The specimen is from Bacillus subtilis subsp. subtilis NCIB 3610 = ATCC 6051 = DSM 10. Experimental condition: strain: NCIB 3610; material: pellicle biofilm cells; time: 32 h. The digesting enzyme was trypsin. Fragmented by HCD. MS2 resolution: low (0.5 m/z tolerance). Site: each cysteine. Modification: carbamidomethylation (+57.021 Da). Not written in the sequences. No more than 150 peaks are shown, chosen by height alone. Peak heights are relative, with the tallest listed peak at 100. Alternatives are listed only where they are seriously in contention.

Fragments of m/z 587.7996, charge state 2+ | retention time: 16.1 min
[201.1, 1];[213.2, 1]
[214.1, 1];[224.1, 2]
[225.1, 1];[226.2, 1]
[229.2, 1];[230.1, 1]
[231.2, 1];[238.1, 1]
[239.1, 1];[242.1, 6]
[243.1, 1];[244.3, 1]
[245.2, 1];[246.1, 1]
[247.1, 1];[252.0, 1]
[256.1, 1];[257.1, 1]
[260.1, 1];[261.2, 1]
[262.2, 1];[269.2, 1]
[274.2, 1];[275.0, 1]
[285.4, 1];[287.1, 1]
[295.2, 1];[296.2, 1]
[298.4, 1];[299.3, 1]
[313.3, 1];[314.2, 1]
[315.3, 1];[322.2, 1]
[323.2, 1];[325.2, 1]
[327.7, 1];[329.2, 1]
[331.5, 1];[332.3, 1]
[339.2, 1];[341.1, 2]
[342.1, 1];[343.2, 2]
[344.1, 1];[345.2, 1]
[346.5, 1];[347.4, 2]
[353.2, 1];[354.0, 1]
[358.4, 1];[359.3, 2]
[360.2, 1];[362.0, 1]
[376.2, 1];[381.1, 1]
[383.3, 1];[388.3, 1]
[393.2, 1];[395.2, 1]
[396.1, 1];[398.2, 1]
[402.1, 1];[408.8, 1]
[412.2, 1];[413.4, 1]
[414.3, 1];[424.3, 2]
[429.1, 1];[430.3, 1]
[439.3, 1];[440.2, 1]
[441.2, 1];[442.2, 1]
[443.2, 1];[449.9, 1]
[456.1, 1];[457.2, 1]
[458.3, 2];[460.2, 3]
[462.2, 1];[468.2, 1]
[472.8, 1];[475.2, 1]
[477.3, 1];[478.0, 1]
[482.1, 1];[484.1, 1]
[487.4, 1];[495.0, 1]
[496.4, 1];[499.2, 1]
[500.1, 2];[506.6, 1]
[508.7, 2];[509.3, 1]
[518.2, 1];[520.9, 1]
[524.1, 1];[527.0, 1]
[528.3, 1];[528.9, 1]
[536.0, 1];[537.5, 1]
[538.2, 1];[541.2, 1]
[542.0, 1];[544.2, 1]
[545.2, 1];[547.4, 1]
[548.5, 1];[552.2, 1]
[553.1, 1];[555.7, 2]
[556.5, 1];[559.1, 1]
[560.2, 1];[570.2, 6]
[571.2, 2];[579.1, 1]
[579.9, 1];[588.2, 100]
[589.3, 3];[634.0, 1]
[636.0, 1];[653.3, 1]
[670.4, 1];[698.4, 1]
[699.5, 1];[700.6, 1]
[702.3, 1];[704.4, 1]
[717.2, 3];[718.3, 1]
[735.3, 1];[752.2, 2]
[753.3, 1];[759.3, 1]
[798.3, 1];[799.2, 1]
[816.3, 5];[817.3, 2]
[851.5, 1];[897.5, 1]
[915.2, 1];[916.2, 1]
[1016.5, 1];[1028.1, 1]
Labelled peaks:
ion	m/z
b3-H2O	242.1
b3	260.1
y2	261.2
b4-H2O	341.1
y3	398.2
y7++	408.8
b5-H2O	440.2
b5	458.3
y4	499.2
y9++	508.7
y5	570.2
y5 isotope	571.2
y6	717.2
y6 isotope	718.3
b8-H2O	759.3
y7-H2O	798.3
y7	816.3
y7 isotope	817.3
y9	1016.5
Interpretation: GTTVVM[Oxidation]ATHNK, firm, 99%
Chemical formula: C48H83N15O17S
Precursor error: +2.9 ppm
Intensity explained: 19%
Backbone bonds with an ion: 8 of 10
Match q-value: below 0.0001
Precursor neutral mass: 1173.585 Da